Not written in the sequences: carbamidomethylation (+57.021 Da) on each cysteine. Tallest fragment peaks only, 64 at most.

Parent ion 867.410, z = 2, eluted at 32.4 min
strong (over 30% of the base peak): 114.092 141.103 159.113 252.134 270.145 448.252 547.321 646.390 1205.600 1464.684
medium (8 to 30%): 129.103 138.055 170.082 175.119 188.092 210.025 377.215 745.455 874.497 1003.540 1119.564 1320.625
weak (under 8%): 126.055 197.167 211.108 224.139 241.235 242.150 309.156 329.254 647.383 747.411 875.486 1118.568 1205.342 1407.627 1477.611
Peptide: [Acetyl]-VQGSDSDEEVVVATTR
Estimated confidence: firm
Lower-ranked matches: nothing close
Formula: C70H116N20O31; Matched intensity: 68%; Backbone bonds with an ion: 12 of 15; Neutral mass: 1732.805 Da
Peak labels:
y1 175.119
y3 377.215
y4 448.252
y5 547.321
y6 646.390
y7 745.455
y8 874.497
y9 1003.540
y10 1118.568
y11 1205.600
y12 1320.625
y14 1464.684
b2 270.145
b2-H2O 252.134
b3-H2O 309.156
a1 114.092
a2 242.150
y10 iso1 1119.564

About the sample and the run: Sample source (organism): Homo sapiens. Recorded for this sample: material: ejaculated spermatozoa. Protease used: trypsin. Fragmentation mode: HCD.